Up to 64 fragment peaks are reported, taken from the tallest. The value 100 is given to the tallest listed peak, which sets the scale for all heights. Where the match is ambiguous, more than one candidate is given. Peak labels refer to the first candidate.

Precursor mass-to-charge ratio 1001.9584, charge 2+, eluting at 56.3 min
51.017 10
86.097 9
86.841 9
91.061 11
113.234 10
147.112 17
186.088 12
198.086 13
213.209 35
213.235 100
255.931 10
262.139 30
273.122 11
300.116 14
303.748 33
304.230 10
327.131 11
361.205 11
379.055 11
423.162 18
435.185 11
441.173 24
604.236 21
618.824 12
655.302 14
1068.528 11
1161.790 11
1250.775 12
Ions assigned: 262.139 -> y2, 441.173 -> b5-NH3, 604.236 -> b6-NH3, 147.112 -> y1, 300.116 -> internal PSD, 655.302 -> y5, 186.088 -> b2, 361.205 -> y3, 327.131 -> b4-NH3, 86.097 -> Imm-L/I
Best candidate: QGGTNYDLTVPSDYMVDK
Reliability: 90%
Theoretical neutral mass: 2001.8990 Da
Mass error: +1.6 ppm
Intensity explained: 33%
Precursor neutral mass: 2001.902 Da
Order not fixed by the main ion series: Q1-G2, G3-D13, Y14-M15

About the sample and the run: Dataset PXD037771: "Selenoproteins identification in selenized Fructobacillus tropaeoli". The material is from Fructobacillus tropaeoli. Sample conditions: strain: CRL 2034; material: cell-free extract; medium: MRSf; time: 24 h growth; extract: size-exclusion chromatography selenium peak fraction, trypsin digest. Protease: trypsin. Instrument: Q Exactive HF, HCD.